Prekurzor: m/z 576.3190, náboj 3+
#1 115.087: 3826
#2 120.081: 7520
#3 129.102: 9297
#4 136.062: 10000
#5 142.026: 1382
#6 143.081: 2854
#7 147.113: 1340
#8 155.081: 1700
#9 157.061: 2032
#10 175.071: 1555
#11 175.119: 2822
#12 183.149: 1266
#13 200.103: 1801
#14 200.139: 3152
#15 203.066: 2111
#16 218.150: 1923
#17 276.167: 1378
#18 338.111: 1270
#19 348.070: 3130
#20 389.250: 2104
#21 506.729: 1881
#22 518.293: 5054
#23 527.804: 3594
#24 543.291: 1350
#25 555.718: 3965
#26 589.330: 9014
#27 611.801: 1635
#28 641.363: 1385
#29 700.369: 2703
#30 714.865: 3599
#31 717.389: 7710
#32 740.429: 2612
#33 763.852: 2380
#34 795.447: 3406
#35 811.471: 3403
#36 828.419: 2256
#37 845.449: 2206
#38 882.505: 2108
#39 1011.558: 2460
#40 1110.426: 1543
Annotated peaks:
175.119,y1
276.167,y2
389.250,y3
518.293,y4
589.330,y5
717.389,y6
845.449,y7
143.081,b2
641.363,b6
740.429,b7
811.471,b8
882.505,b9
700.369,y6-NH3
828.419,y7-NH3
115.087,a2
200.103,internal-AQ
Likeliest peptide: AALQKEVAAQQAELTR
Conf.: very high, 99%
Mods: none; Elemental formula: C73H127N23O25; Theoretical neutral mass: 1725.9373 Da; Mass error: -1.3 ppm; Backbone bonds with an ion: 11 of 15; Protein's organism: Pseudomonas aeruginosa

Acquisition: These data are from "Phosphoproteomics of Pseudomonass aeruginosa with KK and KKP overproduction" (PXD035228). The biological material was derived from Pseudomonas aeruginosa PAO1. LB cultures with L-arabinose induction; urea lysis, trypsin digestion, reduction/alkylation, phosphopeptide enrichment; nano-LC (EASY-nLC 1000, 15 cm C18) with data-dependent MS/MS on Q Exactive Plus/HF; MaxQuant search. Enzyme used for proteolysis: trypsin. The mass spectrometer used was Q Exactive HF, with HCD as the fragmentation method.